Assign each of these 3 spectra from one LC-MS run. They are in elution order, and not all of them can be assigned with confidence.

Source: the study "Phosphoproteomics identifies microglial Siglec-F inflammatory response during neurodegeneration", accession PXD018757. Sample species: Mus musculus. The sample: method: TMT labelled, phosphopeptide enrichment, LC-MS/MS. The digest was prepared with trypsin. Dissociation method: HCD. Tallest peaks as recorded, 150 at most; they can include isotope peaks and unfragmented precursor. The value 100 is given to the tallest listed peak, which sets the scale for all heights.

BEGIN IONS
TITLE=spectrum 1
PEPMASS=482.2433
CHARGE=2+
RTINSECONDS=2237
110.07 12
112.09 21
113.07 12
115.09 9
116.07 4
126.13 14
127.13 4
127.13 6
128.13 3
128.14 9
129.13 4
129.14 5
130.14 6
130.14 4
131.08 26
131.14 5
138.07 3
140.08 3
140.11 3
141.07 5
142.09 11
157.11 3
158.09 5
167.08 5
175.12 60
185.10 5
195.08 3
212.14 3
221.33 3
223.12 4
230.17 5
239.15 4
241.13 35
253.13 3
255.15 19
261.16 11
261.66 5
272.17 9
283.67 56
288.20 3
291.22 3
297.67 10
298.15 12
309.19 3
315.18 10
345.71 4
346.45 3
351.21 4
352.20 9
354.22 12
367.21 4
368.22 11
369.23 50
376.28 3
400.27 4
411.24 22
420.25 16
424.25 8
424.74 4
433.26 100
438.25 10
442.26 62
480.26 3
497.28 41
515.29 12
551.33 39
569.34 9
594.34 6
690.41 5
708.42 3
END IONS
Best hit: not identified

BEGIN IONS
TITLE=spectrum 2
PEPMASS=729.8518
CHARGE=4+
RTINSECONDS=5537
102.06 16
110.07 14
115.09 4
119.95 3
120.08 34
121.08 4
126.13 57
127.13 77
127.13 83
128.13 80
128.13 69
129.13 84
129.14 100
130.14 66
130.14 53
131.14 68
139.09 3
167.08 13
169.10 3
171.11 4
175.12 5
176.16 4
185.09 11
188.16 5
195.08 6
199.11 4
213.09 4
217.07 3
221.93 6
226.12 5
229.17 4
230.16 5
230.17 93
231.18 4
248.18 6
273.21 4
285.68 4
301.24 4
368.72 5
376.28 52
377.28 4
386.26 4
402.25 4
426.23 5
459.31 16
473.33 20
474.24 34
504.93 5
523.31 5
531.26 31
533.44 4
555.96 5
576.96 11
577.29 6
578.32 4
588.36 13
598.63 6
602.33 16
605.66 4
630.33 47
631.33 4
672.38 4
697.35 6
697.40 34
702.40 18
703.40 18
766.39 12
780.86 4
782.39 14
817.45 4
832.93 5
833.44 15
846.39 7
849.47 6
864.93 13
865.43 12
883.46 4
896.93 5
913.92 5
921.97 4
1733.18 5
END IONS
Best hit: no confident match

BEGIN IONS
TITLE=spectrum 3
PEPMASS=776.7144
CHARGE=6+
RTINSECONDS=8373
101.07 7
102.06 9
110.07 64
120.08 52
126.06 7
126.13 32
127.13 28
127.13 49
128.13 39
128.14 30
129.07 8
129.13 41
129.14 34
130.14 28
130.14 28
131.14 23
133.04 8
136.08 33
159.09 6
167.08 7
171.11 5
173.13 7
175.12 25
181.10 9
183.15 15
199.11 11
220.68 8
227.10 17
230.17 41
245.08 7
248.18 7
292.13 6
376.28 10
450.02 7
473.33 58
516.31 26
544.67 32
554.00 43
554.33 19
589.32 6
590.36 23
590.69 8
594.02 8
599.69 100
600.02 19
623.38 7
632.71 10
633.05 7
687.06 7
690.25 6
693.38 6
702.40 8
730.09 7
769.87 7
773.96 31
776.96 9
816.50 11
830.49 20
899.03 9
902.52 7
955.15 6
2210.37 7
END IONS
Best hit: unidentified